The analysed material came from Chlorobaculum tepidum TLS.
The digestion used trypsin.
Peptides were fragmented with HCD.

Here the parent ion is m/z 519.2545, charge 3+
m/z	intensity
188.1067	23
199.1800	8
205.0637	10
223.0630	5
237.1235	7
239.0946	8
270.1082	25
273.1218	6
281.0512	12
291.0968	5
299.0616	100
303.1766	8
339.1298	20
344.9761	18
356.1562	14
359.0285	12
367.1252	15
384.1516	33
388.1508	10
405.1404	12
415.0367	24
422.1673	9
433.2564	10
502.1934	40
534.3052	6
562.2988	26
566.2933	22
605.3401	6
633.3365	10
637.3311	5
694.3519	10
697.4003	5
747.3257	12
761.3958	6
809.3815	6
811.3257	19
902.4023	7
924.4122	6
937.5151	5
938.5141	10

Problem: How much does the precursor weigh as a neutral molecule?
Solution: 1554.742 Da = 3 × (m/z − 1.00728).

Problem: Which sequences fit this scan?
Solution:
1. RYLEANDGAGNTFK	confident

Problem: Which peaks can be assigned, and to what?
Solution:
566.2933	y5
637.3311	y6
694.3519	y7
809.3815	y8
433.2564	b3
562.2988	b4
633.3365	b5
902.4023	b8-17
534.3052	a4
605.3401	a5

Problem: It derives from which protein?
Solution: K(+)-insensitive pyrophosphate-energized proton pump (hppA, Q8KDT8), residues 484 to 497.